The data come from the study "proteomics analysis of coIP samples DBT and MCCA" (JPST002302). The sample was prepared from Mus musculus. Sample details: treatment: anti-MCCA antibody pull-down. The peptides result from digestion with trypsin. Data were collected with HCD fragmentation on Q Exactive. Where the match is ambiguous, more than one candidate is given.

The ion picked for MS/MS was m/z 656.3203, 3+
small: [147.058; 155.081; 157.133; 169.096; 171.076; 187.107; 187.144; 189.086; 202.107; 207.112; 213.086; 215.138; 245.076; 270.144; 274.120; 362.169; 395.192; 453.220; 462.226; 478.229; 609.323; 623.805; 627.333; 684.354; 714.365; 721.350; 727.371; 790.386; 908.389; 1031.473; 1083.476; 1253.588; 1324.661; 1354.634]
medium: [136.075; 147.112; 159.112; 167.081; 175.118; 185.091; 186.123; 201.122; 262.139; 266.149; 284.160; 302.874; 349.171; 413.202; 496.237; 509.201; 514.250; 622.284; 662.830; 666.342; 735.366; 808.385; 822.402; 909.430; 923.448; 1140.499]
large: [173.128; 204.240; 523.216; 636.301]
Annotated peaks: 147.112 is y1 +K; 262.139 is y2 +D; 349.171 is y3 +S; 523.216 is y4 +C[Propionamide]; 636.301 is y5 +I; 735.366 is y6 +V; 822.402 is y7 +S; 923.448 is y8 +T; 462.226 is y8++; 1083.476 is y9 +C[Carbamidomethyl]; 1140.499 is y10 +G; 1253.588 is y11 +L; 1354.634 is y12 +T; 201.122 is b2 +SL; 714.365 is b7; 453.220 is y8-H2O++; 173.128 is a2; 266.149 is int. PSV-H2O; 284.160 is int. PSV; 413.202 is int. PSVE; 514.250 is int. PSVET; 627.333 is int. PSVETL
Peptide: SLPSVETLGC[Carbamidomethyl]TSVIC[Propionamide]SDK [probable]
Modified residues: carbamidomethylation on C10 and propionamide on C15; Formula: C81H139N21O31S2; Calculated monoisotopic mass: 1965.9387 Da; Backbone bonds with an ion: 13 of 17; Measured neutral mass: 1965.939 Da